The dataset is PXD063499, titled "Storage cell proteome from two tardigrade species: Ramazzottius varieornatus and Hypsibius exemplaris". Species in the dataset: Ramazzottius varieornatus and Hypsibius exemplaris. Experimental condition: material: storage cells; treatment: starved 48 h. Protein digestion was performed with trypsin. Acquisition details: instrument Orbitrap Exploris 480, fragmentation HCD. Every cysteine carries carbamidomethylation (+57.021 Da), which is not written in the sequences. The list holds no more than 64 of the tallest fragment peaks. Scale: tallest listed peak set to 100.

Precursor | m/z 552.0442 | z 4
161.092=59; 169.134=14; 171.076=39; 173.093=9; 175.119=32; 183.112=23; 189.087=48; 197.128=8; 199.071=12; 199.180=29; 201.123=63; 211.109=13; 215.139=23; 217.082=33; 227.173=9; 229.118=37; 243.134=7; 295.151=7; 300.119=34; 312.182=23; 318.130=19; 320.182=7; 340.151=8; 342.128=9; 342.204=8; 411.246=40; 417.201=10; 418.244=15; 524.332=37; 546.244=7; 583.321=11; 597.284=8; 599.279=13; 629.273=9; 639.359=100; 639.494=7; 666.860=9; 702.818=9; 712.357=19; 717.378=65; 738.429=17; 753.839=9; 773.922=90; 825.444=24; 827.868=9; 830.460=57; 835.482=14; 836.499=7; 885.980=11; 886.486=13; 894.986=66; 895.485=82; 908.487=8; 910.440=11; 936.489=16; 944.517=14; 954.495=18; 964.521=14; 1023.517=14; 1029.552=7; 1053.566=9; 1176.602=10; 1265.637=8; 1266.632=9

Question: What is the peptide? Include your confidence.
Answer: TSEVEILTRPDEPVDIVHR
How sure: 99%

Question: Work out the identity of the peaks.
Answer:
  175.119 y1
  312.182 y2
  411.246 y3
  524.332 y4
  639.359 y5
  320.182 y5 2+
  738.429 y6
  835.482 y7
  418.244 y7 2+
  964.521 y8
  1176.602 y10
  666.860 y11 2+
  717.378 y12 2+
  773.922 y13 2+
  830.460 y14 2+
  894.986 y15 2+
  944.517 y16 2+
  189.087 b2
  318.130 b3
  417.201 b4
  546.244 b5
  1029.552 b9
  295.151 y2-NH3
  885.980 y15-H2O 2+
  171.076 b2-H2O
  300.119 b3-H2O
  161.092 a2
  169.134 internal-PV-CO
  197.128 internal-PV
  199.071 internal-SE-H2O
  199.180 internal-IL-CO
  201.123 internal-EV-CO
  211.109 internal-EV-H2O
  215.139 internal-LT
  217.082 internal-SE
  227.173 internal-IL
  229.118 internal-EV
  243.134 internal-EI
  342.128 internal-PDE
  342.204 internal-VEI
  886.486 y15-H2O 2+ isotope
  895.485 y15 2+ isotope

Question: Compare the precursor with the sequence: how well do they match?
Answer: Referenced to the computed m/z of 552.0432, the error is +1.8 ppm.

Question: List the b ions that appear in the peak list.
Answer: b2, b3, b4, b5 and b9.